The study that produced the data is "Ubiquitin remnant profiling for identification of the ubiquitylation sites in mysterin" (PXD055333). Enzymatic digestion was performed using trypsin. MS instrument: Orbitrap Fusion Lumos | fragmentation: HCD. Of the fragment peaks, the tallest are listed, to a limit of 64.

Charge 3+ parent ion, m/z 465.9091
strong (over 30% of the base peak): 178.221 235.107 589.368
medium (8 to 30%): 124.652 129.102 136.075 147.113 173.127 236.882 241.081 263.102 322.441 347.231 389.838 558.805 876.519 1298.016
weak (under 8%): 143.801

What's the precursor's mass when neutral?
(m/z − 1.00728) × 3 = 1394.705 Da.

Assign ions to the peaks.
y1 +K (147.113), y3 +SL (347.231), y4 +K[+114.0429] (589.368), y7 +SSI (876.519), b2 +DF (263.102), y1-H2O (129.102), y9-NH3++ (558.805), a2 (235.107)

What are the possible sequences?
{"DFQESSIK[+114.0429]SLK": "confident, 99%"}

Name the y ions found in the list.
y1, y3, y4 and y7.

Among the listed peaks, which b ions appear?
b2.